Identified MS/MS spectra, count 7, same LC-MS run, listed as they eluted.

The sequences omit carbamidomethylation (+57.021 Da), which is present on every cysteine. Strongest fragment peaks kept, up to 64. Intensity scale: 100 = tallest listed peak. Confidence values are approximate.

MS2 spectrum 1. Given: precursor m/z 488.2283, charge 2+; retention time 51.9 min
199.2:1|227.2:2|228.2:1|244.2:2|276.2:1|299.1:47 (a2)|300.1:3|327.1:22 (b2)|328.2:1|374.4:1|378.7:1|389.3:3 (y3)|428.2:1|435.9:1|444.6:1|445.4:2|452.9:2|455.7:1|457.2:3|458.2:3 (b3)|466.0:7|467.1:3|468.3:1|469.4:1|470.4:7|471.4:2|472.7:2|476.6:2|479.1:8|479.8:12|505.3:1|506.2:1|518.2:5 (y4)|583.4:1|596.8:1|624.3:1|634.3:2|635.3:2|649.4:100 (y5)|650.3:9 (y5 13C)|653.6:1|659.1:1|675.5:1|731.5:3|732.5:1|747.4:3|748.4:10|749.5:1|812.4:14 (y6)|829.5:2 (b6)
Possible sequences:
1) YYMELEK (99%)
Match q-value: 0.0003 | Measured neutral mass: 974.442 Da

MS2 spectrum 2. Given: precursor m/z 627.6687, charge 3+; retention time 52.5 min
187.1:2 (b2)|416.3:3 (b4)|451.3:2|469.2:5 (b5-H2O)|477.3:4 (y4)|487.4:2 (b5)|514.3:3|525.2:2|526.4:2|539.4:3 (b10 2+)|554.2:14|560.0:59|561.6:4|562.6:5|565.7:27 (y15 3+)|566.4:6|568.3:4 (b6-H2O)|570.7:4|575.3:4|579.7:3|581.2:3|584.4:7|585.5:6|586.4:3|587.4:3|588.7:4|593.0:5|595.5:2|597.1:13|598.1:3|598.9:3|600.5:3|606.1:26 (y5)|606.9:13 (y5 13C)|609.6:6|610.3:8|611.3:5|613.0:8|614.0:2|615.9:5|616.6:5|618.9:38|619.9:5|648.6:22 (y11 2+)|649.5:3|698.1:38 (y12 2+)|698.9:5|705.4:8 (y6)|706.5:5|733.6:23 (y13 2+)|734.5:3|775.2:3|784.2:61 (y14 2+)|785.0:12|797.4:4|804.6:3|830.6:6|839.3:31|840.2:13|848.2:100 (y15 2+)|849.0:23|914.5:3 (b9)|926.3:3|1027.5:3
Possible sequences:
1) SVQTAVGDRYVVEAMKK (99%)
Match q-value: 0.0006 | Measured neutral mass: 1879.984 Da

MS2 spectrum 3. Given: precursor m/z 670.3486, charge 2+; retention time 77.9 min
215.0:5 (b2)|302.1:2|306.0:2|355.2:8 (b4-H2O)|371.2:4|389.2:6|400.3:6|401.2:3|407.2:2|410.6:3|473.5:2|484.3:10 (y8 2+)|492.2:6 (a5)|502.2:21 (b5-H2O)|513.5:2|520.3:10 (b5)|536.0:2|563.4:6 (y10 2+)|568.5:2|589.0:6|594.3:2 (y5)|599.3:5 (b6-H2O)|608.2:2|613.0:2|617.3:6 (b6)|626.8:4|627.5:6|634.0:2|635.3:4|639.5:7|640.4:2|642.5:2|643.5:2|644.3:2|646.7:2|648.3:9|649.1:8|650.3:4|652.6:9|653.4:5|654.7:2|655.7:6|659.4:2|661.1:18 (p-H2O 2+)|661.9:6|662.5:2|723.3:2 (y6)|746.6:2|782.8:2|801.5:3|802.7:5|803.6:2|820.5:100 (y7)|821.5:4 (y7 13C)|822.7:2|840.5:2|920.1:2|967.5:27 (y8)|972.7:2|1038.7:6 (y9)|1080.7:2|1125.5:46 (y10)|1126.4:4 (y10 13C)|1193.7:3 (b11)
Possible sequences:
1) TISAFPEGNYLK (99%)
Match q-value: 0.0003 | Measured neutral mass: 1338.683 Da

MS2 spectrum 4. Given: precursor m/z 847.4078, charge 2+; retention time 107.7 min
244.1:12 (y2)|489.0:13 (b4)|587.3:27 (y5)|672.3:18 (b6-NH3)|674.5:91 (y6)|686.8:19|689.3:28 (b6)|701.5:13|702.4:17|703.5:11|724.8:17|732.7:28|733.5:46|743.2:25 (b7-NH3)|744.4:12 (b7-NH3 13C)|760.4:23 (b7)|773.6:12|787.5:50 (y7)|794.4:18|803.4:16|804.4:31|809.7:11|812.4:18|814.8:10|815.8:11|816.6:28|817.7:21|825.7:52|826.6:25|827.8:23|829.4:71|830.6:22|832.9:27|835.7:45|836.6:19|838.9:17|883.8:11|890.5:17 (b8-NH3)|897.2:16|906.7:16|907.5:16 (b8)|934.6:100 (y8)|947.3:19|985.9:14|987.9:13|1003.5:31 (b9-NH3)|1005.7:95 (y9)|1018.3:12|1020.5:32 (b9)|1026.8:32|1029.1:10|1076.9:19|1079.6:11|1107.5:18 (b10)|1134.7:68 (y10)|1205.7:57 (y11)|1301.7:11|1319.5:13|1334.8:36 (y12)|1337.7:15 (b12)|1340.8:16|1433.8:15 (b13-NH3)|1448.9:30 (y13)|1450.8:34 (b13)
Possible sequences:
1) NMNEAEAFLSTELPK (99%)
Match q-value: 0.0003 | Measured neutral mass: 1692.801 Da

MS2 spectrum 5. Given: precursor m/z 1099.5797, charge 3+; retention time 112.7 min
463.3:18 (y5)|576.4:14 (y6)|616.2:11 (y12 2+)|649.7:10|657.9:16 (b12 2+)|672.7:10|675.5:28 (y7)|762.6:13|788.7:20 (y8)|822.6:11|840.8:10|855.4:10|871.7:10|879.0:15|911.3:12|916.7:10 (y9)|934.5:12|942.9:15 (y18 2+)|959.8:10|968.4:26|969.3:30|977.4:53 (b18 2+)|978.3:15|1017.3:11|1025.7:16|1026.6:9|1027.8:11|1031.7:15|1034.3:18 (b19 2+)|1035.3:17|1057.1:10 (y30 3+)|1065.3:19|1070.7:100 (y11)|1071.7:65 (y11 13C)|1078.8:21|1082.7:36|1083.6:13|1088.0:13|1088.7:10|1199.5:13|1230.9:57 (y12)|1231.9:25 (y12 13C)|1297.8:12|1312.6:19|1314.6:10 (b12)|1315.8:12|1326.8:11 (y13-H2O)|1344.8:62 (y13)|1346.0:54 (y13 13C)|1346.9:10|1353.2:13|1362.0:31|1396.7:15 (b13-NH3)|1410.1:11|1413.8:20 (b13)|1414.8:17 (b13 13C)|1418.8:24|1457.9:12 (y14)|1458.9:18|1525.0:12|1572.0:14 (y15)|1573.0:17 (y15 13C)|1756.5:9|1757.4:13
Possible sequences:
1) QVTDKVTEEGNLVQLANLNCPGQIVISGTAK (90%)
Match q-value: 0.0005 | Measured neutral mass: 3295.717 Da

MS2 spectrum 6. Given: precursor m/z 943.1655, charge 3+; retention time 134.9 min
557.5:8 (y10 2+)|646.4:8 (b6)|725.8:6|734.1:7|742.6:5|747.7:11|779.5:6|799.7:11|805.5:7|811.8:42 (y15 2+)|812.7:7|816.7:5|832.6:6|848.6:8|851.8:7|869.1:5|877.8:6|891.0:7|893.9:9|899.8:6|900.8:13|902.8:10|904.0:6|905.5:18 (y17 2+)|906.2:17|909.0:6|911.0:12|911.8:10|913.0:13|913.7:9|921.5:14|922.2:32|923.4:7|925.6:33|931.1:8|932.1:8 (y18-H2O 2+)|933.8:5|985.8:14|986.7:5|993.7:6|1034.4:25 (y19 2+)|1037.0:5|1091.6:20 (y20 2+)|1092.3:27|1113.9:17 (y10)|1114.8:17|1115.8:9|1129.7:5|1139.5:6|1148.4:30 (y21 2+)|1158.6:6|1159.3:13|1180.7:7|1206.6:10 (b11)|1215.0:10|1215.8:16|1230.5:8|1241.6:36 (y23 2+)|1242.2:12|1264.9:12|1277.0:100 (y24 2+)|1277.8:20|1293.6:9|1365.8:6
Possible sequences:
1) FQAGELDWAGMPLGQLPTESLPTLKK (90%)
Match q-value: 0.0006 | Measured neutral mass: 2826.475 Da

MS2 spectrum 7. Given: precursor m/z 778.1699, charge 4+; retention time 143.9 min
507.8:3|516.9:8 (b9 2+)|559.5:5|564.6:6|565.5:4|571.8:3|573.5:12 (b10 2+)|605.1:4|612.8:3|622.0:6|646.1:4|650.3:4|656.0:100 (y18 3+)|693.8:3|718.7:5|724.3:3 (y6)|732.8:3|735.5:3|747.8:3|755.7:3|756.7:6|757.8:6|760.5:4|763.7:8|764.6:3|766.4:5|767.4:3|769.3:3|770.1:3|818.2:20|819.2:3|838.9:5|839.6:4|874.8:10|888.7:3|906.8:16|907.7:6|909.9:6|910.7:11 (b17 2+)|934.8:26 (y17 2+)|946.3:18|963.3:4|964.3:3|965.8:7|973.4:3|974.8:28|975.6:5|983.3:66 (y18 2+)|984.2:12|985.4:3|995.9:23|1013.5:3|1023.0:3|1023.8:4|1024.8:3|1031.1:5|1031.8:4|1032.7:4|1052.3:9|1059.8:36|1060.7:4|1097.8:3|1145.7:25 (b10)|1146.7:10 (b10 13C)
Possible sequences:
1) TLGRFQLTDIPPAPRGVPQIEVSFDIDK (90%)
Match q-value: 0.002 | Measured neutral mass: 3108.650 Da

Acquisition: Material from Bacillus subtilis subsp. subtilis str. 168 was analysed. Sample details: strain: 168 trp+; material: cells; extract: Lys-C digest; method: LTQ Orbitrap Elite, CID. Fragmentation: CID. Fragment m/z values are accurate only to about 0.5.